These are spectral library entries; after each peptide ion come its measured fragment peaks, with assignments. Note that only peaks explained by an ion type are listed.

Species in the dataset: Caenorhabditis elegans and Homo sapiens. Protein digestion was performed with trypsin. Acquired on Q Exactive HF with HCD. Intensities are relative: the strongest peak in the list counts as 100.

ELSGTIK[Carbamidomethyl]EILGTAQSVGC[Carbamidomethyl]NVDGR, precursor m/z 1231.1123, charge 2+
175.119: 9 (y1)
215.138: 7 (a2)
232.140: 61 (y2)
315.163: 5 (internal K[Carbamidomethyl]E)
347.167: 12 (y3)
428.249: 6 (internal IK[Carbamidomethyl]E)
470.223: 20 (b5-H2O)
488.235: 5 (b5)
560.279: 5 (y5)
583.304: 9 (b6-H2O)
601.319: 5 (b6)
777.330: 45 (y7)
786.434: 13 (b7)
876.401: 11 (y8)
897.461: 16 (b8-H2O)
915.477: 33 (b8)
930.957: 13 (y17++)
963.421: 22 (y9)
1010.562: 12 (b9-H2O)
1028.554: 31 (b9)
1091.488: 18 (y10)
1141.639: 17 (b10)
1162.513: 22 (y11)
1198.666: 6 (b11)
1222.104: 16 (prec-H2O++)
1302.586: 10 (y13-H2O)
1303.562: 6 (y13-NH3)
1320.589: 100 (y13)
1433.677: 57 (y14)
1546.767: 34 (y15)
1675.792: 40 (y16)
1860.910: 19 (y17)
P(correct): 90%